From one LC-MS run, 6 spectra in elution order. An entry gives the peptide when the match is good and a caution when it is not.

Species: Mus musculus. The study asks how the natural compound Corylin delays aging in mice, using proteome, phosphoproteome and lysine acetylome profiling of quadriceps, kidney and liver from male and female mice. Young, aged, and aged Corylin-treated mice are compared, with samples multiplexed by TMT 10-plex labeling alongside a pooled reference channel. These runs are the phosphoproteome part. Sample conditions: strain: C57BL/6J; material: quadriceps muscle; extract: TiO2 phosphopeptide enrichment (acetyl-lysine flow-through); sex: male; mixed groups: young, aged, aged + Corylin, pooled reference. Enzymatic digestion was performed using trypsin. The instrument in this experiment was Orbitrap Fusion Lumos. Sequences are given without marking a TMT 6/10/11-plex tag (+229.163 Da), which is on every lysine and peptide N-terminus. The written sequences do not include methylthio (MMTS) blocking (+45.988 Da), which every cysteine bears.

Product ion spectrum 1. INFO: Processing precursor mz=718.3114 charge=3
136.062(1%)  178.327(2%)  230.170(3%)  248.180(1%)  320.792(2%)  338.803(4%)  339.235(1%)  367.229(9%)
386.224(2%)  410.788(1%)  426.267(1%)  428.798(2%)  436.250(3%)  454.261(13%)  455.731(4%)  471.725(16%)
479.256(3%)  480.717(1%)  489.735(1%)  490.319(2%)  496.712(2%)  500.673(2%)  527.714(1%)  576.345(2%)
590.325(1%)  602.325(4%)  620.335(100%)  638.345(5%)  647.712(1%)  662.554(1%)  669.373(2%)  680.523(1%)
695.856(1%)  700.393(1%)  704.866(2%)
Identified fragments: no ion series assigned
Match: no peptide assigned

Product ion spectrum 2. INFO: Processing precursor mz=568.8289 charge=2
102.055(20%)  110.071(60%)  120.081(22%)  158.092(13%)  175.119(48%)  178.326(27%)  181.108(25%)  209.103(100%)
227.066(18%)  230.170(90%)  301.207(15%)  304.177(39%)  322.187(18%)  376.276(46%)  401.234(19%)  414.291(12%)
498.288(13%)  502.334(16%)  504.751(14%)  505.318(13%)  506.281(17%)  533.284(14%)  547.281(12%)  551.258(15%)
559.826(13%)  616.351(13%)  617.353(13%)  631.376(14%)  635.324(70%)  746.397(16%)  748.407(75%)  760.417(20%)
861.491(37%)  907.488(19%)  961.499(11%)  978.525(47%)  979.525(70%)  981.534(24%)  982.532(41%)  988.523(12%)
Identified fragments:
175.119,y1 +R
502.334,y4 +ILT
631.376,y5 +E
760.417,y6 +E
506.281,b2 +FE
635.324,b3 +E
748.407,b4 +I
861.491,b5 +L
158.092,y1-NH3
559.826,parent-H2O 2+
102.055,Imm-E
120.081,Imm-F
230.170,cleaved tag
Match: FEEILTR, 95%

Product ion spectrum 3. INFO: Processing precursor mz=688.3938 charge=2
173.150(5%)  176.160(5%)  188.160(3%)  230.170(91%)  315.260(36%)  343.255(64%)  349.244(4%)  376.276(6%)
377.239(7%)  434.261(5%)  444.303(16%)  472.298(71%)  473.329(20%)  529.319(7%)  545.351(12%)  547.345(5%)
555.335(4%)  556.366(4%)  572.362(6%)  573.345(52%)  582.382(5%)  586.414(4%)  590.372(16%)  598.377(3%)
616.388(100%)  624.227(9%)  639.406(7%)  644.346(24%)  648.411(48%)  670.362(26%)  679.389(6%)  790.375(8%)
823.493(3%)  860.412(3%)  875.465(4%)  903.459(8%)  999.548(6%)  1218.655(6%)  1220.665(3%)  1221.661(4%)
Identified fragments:
376.276,y1 +K
473.329,y2 +P
586.414,y3 +L
999.548,y6 +GLY(+79.97)
377.239,b1 +F
434.261,b2 +G
547.345,b3 +L
790.375,b4 +Y(+79.97)
903.459,b5 +L
349.244,a1
875.465,a5
639.406,parent-H3PO4 2+
679.389,parent-H2O 2+
230.170,cleaved tag
Match: FGLY(+79.97)LPK, 85%

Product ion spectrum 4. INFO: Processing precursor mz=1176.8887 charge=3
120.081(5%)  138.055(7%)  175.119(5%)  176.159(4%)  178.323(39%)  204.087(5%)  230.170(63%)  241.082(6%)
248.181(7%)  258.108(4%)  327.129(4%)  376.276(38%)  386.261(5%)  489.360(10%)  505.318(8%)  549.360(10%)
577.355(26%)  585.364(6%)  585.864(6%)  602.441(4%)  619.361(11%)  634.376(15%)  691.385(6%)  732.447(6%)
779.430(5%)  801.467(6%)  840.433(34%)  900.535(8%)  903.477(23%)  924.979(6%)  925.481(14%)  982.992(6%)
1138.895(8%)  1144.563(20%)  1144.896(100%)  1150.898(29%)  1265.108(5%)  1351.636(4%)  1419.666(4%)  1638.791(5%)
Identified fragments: no ion series assigned
Match: no reliable match

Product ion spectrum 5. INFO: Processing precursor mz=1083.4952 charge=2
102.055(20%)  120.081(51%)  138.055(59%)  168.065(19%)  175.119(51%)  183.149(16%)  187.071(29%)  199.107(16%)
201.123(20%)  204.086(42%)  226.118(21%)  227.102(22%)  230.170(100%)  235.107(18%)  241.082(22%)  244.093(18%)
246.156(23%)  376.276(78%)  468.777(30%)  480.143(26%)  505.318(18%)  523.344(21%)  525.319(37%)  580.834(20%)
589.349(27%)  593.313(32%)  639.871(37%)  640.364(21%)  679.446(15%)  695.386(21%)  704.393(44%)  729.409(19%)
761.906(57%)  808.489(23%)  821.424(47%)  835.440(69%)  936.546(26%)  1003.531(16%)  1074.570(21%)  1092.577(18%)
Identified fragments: no ion series assigned
Match: unknown

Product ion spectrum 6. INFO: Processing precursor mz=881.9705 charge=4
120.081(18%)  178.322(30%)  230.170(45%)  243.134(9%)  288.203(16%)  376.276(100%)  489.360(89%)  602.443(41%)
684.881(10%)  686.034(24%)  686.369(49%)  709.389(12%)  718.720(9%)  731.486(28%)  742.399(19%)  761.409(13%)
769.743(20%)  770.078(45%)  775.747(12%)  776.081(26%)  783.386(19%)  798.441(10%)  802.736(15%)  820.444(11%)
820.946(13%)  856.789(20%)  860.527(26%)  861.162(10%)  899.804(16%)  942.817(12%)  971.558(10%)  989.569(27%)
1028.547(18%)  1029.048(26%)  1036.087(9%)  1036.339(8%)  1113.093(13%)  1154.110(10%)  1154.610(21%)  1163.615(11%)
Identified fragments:
376.276,y1 +K
489.360,y2 +I
602.443,y3 +L
731.486,y4 +E
860.527,y5 +E
989.569,y6 +E
783.386,b4
684.881,b7 2+ +LKD
820.444,b9 2+ +RD
971.558,y6-H2O
1028.547,b13-H3PO4 2+
243.134,int(IE)
120.081,Imm-F
230.170,cleaved tag
820.946,b9 2+ iso1
1029.048,b13-H3PO4 2+ iso1
Match: FYQDLKDRDVTFS(+79.97)PATIEEELIK, 75%; FYQDLKDRDVT(+79.97)FSPATIEEELIK, 15%